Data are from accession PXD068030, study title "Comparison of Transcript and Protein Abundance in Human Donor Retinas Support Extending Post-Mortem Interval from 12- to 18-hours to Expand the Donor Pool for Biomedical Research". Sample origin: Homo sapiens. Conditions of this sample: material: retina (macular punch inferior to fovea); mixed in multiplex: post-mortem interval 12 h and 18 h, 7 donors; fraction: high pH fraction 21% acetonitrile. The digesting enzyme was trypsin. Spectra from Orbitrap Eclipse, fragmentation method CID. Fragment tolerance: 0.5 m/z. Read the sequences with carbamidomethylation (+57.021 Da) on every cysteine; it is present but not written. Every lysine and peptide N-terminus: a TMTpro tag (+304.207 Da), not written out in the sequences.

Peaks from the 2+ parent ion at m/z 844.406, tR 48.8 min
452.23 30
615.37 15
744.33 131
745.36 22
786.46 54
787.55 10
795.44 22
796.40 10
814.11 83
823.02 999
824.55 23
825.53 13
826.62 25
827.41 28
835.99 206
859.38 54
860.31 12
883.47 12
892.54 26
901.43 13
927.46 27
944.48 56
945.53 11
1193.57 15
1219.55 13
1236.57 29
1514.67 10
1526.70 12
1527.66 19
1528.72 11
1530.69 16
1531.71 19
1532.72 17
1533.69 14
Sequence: FYGR(cit)DYEYNR [50%]
Measured neutral mass: 1686.797 Da
Marked peaks: b2+ (615.37), y5+ (744.33), y5+ isotope (745.36), y6+ (859.38), y6+ isotope (860.31), b5-NH3+ (927.46), b5+ (944.48), b5+ isotope (945.53)